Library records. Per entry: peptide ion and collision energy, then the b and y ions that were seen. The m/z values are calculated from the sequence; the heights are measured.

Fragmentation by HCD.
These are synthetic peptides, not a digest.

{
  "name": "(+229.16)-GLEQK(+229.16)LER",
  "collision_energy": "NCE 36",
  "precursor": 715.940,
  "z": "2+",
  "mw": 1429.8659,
  "peaks": {"175.119": [100, "y1"], "1256.761": [92, "b7"], "628.884": [48, "b7(2+)"], "529.318": [34, "b3"], "902.562": [30, "y5"], "451.785": [19, "y5(2+)"], "287.192": [17, "b1"], "1031.605": [16, "y6"], "400.276": [14, "b2"], "1127.719": [13, "b6"], "1144.689": [13, "y7"], "564.363": [12, "b6(2+)"], "657.377": [12, "b4"], "1014.635": [12, "b5"], "507.821": [10, "b5(2+)"], "774.503": [10, "y4"], "304.162": [8, "y2"], "417.246": [7, "y3"], "572.848": [4, "y7(2+)"]}
}

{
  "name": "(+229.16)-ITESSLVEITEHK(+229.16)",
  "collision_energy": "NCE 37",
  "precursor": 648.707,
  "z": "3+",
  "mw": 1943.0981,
  "peaks": {"860.493": [100, "b6"], "513.335": [86, "y2"], "747.409": [83, "b5"], "376.276": [76, "y1"], "743.425": [74, "y4"], "1088.604": [57, "b8"], "257.171": [49, "y2(2+)"], "642.377": [41, "y3"], "959.561": [41, "b7"], "856.509": [24, "y5"], "985.552": [23, "y6"], "372.216": [22, "y4(2+)"], "660.377": [16, "b4"], "428.758": [14, "y5(2+)"], "573.345": [14, "b3"], "343.254": [11, "b1"], "321.692": [10, "y3(2+)"], "493.279": [7, "y6(2+)"], "1084.620": [7, "y7"], "444.302": [6, "b2"], "1201.688": [5, "b9"], "542.814": [4, "y7(2+)"], "642.872": [2, "y9(2+)"], "784.922": [2, "b12(2+)"], "801.433": [2, "y12(2+)"], "1284.736": [2, "y9"], "1302.735": [2, "b10"], "1431.778": [2, "b11"], "599.356": [1, "y8(2+)"]}
}

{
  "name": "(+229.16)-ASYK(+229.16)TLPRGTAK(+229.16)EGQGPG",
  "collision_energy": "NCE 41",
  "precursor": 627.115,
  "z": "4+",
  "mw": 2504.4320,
  "peaks": {"173.092": [100, "y2"], "230.114": [45, "y3"], "561.850": [44, "b6(2+)"], "778.456": [29, "b16(3+)"], "505.308": [28, "b5(2+)"], "759.449": [23, "b15(3+)"], "454.784": [17, "b4(2+)"], "301.207": [16, "b1"], "716.763": [11, "b14(3+)"], "388.239": [10, "b2"], "697.756": [8, "b13(3+)"], "459.287": [7, "b8(3+)"], "735.751": [7, "y17(3+)"], "688.427": [6, "b8(2+)"], "706.741": [6, "y16(3+)"], "1130.600": [6, "y10"], "901.494": [5, "y7"], "551.303": [4, "b3"], "799.447": [4, "y14(2+)"], "802.980": [4, "b11(2+)"], "972.531": [4, "y8"], "610.376": [3, "b7(2+)"], "652.386": [3, "y15(3+)"], "748.923": [3, "y13(2+)"], "767.461": [3, "b10(2+)"], "1122.692": [3, "b6"], "358.172": [2, "y4"], "654.742": [2, "b12(3+)"], "1059.607": [2, "y16(2+)"], "1073.579": [2, "y9"], "1383.754": [2, "y12"], "478.294": [1, "b9(3+)"]}
}

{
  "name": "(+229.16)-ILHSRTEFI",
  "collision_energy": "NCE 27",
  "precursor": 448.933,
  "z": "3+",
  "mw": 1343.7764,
  "peaks": {"533.814": [100, "b7(2+)"], "607.348": [88, "b8(2+)"], "132.102": [21, "y1"], "456.338": [20, "b2"], "752.394": [16, "y6"], "297.202": [9, "b3(2+)"], "279.170": [7, "y2"], "343.254": [5, "b1"], "445.230": [4, "y7(2+)"], "418.769": [3, "b5(2+)"], "469.293": [3, "b6(2+)"], "665.362": [2, "y5"], "340.718": [1, "b4(2+)"], "889.453": [1, "y7"]}
}

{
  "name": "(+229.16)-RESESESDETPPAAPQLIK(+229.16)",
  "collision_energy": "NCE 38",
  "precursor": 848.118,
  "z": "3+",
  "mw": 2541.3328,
  "peaks": {"575.265": [100, "b8(2+)"], "827.555": [93, "y5"], "376.276": [90, "y1"], "1149.522": [67, "b8"], "489.360": [66, "y2"], "602.444": [57, "y3"], "639.786": [23, "b9(2+)"], "1278.565": [22, "b9"], "582.371": [18, "y9(2+)"], "730.502": [18, "y4"], "1066.682": [16, "y8"], "474.235": [15, "b6(2+)"], "898.592": [15, "y6"], "947.463": [13, "b6"], "414.281": [12, "y5(2+)"], "386.271": [11, "b1"], "1379.612": [11, "b10"], "690.310": [10, "b10(2+)"], "731.389": [9, "b4"], "969.629": [9, "y7"], "738.836": [8, "b11(2+)"], "517.751": [7, "b7(2+)"], "1163.735": [7, "y9"], "366.198": [5, "b4(2+)"], "1034.495": [5, "b7"], "409.714": [4, "b5(2+)"], "515.314": [4, "b2"], "602.346": [3, "b3"], "787.363": [3, "b12(2+)"], "818.421": [3, "b5"], "822.881": [3, "b13(2+)"], "1644.755": [3, "b13"], "245.184": [2, "y2(2+)"], "449.800": [2, "y6(2+)"], "533.845": [2, "y8(2+)"], "858.400": [2, "b14(2+)"], "1715.792": [2, "b14"], "193.639": [1, "b1(2+)"], "301.677": [1, "b3(2+)"], "1573.718": [1, "b12"]}
}

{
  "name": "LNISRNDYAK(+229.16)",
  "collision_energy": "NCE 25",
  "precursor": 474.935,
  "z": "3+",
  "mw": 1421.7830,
  "peaks": {"598.335": [100, "y8(2+)"], "655.357": [66, "y9(2+)"], "541.793": [59, "y7(2+)"], "447.313": [43, "y2"], "228.134": [33, "b2"], "376.276": [28, "y1"], "610.376": [8, "y3"], "813.421": [8, "b7"], "498.277": [6, "y6(2+)"], "407.214": [4, "b7(2+)"], "224.160": [2, "y2(2+)"], "305.692": [2, "y3(2+)"], "341.218": [2, "b3"], "976.485": [2, "b8"], "488.746": [1, "b8(2+)"], "725.403": [1, "y4"]}
}

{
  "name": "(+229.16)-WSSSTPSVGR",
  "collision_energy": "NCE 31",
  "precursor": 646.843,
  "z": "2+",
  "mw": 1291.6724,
  "peaks": {"416.250": [100, "b1"], "877.437": [99, "y9"], "778.393": [97, "b5"], "175.119": [61, "y1"], "515.294": [49, "y5"], "503.282": [37, "b2"], "790.405": [29, "y8"], "677.346": [28, "b4"], "1061.547": [25, "b8"], "962.478": [24, "b7"], "590.314": [23, "b3"], "1118.568": [21, "b9"], "616.341": [20, "y6"], "703.373": [20, "y7"], "232.140": [13, "y2"]}
}

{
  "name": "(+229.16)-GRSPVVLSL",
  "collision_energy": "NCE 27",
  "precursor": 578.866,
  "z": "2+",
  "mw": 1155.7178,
  "peaks": {"513.319": [100, "b8(2+)"], "469.803": [88, "b7(2+)"], "219.134": [34, "y2"], "413.261": [29, "b6(2+)"], "938.598": [17, "b7"], "825.514": [14, "b6"], "332.218": [9, "y3"], "363.727": [8, "b5(2+)"], "132.102": [6, "y1"], "530.325": [4, "b3"], "627.408": [4, "y6"], "726.446": [4, "b5"], "443.293": [3, "b2"]}
}

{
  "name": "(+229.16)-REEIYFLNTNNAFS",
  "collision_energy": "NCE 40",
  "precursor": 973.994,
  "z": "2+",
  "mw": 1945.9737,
  "peaks": {"647.853": [100, "b8(2+)"], "590.832": [68, "b7(2+)"], "644.357": [63, "b3"], "1067.572": [59, "b6"], "920.504": [53, "b5"], "755.399": [35, "b10(2+)"], "757.441": [32, "b4"], "386.271": [26, "b1"], "1180.656": [23, "b7"], "1294.699": [23, "b8"], "698.377": [22, "b9(2+)"], "253.118": [19, "y2"], "515.314": [16, "b2"], "812.420": [15, "b11(2+)"], "1509.790": [2, "b10"]}
}

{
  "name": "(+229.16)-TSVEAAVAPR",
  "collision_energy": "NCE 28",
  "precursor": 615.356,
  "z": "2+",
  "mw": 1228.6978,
  "peaks": {"584.352": [100, "y6"], "646.361": [91, "b4"], "958.541": [79, "b8"], "788.435": [76, "b6"], "887.504": [59, "b7"], "331.218": [58, "b1"], "899.495": [58, "y9"], "713.394": [38, "y7"], "717.398": [37, "b5"], "272.172": [29, "y2"], "175.119": [25, "y1"], "418.250": [25, "b2"], "343.209": [21, "y3"], "517.318": [20, "b3"], "812.462": [17, "y8"]}
}

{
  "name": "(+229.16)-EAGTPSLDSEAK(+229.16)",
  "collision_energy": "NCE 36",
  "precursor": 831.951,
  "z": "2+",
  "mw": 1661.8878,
  "peaks": {"588.319": [100, "b4"], "1075.583": [99, "y8"], "663.387": [91, "y4"], "359.213": [63, "b1"], "447.313": [56, "y2"], "1000.515": [53, "b8"], "376.276": [46, "y1"], "430.250": [38, "b2"], "487.271": [38, "b3"], "778.414": [25, "y5"], "1304.690": [24, "y11"], "1233.652": [21, "y10"], "1216.589": [19, "b10"], "772.404": [13, "b6"], "576.355": [11, "y3"], "891.498": [10, "y6"], "978.531": [10, "y7"], "1287.627": [10, "b11"], "885.488": [9, "b7"], "1176.631": [8, "y9"], "538.295": [7, "y8(2+)"], "1087.547": [6, "b9"]}
}